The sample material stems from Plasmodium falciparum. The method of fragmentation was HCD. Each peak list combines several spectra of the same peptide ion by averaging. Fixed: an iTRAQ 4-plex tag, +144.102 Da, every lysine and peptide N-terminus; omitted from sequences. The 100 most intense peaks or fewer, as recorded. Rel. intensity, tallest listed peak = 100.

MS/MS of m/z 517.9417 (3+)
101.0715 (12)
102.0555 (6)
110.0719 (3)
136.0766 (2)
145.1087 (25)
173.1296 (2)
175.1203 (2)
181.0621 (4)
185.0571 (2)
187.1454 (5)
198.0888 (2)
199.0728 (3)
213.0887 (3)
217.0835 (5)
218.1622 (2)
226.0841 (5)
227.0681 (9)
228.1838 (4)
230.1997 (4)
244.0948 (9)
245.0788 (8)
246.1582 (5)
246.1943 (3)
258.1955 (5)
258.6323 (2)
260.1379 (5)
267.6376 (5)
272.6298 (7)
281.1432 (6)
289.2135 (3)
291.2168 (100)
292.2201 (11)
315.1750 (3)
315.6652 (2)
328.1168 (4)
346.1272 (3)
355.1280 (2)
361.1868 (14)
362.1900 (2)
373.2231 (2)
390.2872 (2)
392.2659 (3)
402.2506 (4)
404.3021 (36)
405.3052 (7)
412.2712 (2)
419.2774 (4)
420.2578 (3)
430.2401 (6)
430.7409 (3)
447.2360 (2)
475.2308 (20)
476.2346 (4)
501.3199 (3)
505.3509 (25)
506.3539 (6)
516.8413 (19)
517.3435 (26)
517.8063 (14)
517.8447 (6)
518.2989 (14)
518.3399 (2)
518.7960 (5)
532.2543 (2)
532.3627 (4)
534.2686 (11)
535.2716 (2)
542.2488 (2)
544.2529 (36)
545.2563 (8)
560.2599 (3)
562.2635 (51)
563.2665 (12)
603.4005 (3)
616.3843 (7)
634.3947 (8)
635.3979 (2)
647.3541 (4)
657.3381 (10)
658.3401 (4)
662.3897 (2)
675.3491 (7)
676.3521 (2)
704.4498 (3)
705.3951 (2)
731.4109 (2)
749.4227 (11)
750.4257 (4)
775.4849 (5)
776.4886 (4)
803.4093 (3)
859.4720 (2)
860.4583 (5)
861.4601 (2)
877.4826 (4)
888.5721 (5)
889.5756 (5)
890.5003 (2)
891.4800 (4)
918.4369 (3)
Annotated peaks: 101.0715 is imm. Q; 102.0555 is imm. E; 145.1087 is intact tag; 217.0835 is internal DE-CO; 218.1622 is a1; 227.0681 is internal DE-H2O; 244.0948 is internal QD; 245.0788 is internal DE; 246.1582 is b1; 291.2168 is y1; 292.2201 is y1 13C; 328.1168 is internal DET-H2O; 346.1272 is internal DET; 361.1868 is b2; 362.1900 is b2 13C; 404.3021 is y2; 405.3052 is y2 13C; 430.2401 is y6-H2O^2; 430.7409 is y6-H2O^2 13C; 447.2360 is a3; 475.2308 is b3; 476.2346 is b3 13C; 505.3509 is y3; 506.3539 is y3 13C; 534.2686 is a4; 535.2716 is a4 13C; 544.2529 is b4-H2O; 545.2563 is b4-H2O 13C; 562.2635 is b4; 563.2665 is b4 13C; 616.3843 is y4-H2O; 634.3947 is y4; 635.3979 is y4 13C; 647.3541 is a5; 657.3381 is b5-H2O; 658.3401 is b5-H2O 13C; 675.3491 is b5; 676.3521 is b5 13C; 731.4109 is y5-H2O; 749.4227 is y5; 750.4257 is y5 13C; 803.4093 is b6; 859.4720 is y6-H2O; 860.4583 is y6-NH3; 861.4601 is y6-NH3 13C; 877.4826 is y6; 918.4369 is b7
Candidate: TDNSIQDETLK [confident]
Molecular formula: C59[13C]6H110N16[15N]2O25
Theoretical neutral mass: 1550.8032 Da
Backbone bonds with an ion: 10 of 10